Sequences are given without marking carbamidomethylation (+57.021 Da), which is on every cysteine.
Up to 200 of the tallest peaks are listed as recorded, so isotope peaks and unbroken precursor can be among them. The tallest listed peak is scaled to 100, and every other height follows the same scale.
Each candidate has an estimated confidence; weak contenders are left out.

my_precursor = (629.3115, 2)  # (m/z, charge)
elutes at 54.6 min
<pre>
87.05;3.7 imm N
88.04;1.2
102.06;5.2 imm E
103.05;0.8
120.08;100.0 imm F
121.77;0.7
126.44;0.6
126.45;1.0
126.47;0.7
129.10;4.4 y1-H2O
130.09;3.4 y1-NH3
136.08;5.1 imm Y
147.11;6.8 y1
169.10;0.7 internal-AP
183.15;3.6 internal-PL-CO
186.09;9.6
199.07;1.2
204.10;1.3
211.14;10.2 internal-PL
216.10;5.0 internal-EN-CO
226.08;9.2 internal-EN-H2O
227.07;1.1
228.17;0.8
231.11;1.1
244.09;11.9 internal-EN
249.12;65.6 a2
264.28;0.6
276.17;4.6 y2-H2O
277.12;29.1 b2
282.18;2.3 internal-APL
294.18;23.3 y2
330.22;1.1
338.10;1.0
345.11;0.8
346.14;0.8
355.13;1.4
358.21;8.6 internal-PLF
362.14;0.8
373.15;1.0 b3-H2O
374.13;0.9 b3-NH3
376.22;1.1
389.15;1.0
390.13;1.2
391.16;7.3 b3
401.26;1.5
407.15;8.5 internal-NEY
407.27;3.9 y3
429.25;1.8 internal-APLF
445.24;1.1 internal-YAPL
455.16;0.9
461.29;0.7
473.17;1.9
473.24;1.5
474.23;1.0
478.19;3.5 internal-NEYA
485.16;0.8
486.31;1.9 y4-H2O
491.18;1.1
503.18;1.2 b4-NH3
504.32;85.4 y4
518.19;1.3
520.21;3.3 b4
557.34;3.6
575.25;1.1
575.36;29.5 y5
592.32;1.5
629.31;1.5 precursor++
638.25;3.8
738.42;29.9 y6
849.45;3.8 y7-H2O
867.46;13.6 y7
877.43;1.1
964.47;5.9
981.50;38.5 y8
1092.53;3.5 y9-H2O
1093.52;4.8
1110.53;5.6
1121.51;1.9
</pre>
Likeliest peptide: FENEYAPLFK (confidence 99%)
Formula: C61H84N12O17; Calculated monoisotopic mass: 1256.6077 Da; Bonds covered: 8 of 9; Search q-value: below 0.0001; Stretches of unproven order: F1-E2

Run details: The sample analysed here came from Sordaria macrospora. Recorded for this sample: strain: R19027 (wild type); genotype: wild type; genome: PRJNA391581; material: mycelium; time: 7 days; medium: BMM liquid medium; method: trypsin digestion, pH 8. The digest was prepared with trypsin.